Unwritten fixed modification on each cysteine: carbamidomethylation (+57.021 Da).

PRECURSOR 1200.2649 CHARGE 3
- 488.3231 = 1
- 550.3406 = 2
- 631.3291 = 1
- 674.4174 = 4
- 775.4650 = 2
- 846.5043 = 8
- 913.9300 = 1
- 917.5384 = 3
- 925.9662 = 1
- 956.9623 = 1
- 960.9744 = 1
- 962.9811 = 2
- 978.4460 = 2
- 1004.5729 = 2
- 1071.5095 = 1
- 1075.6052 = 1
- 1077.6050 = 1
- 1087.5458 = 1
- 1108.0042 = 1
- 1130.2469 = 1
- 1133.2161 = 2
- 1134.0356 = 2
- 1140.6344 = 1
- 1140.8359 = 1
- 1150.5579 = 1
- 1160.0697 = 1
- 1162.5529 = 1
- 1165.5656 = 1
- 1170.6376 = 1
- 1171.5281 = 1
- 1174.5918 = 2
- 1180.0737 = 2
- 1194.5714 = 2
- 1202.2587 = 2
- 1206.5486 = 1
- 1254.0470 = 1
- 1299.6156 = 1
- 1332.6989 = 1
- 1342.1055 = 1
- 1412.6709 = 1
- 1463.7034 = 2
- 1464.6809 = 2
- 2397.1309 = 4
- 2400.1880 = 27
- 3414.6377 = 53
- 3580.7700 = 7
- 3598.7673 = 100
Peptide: IAPGPLM[+15.9949]VSGVQHASSMELSEEGAEASAATSVTLVR
Match probability: 0.55
Alternative assignments: IAPGPLMVSGVQHASSM[+15.9949]ELSEEGAEASAATSVTLVR (confidence 0.35)
Precursor neutral mass: 3597.773 Da
Peak labels for the first candidate:
- 488.3231 = 1 y4
- 550.3406 = 2 unassigned
- 631.3291 = 1 unassigned
- 674.4174 = 4 y6
- 775.4650 = 2 y7
- 846.5043 = 8 y8
- 913.9300 = 1 unassigned
- 917.5384 = 3 y9
- 925.9662 = 1 unassigned
- 956.9623 = 1 unassigned
- 960.9744 = 1 unassigned
- 962.9811 = 2 unassigned
- 978.4460 = 2 unassigned
- 1004.5729 = 2 y10
- 1071.5095 = 1 unassigned
- 1075.6052 = 1 y11
- 1077.6050 = 1 unassigned
- 1087.5458 = 1 unassigned
- 1108.0042 = 1 unassigned
- 1130.2469 = 1 unassigned
- 1133.2161 = 2 unassigned
- 1134.0356 = 2 b22²⁺
- 1140.6344 = 1 unassigned
- 1140.8359 = 1 unassigned
- 1150.5579 = 1 unassigned
- 1160.0697 = 1 unassigned
- 1162.5529 = 1 b23²⁺
- 1165.5656 = 1 unassigned
- 1170.6376 = 1 unassigned
- 1171.5281 = 1 unassigned
- 1174.5918 = 2 unassigned
- 1180.0737 = 2 unassigned
- 1194.5714 = 2 p-NH3³⁺
- 1202.2587 = 2 unassigned
- 1206.5486 = 1 unassigned
- 1254.0470 = 1 unassigned
- 1299.6156 = 1 unassigned
- 1332.6989 = 1 y14
- 1342.1055 = 1 unassigned
- 1412.6709 = 1 b29²⁺
- 1463.7034 = 2 unassigned
- 1464.6809 = 2 unassigned
- 2397.1309 = 4 unassigned
- 2400.1880 = 27 unassigned
- 3414.6377 = 53 y34
- 3580.7700 = 7 unassigned
- 3598.7673 = 100 p

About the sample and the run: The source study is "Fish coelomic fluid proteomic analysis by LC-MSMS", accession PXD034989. Enzyme: trypsin. Instrument = timsTOF Pro.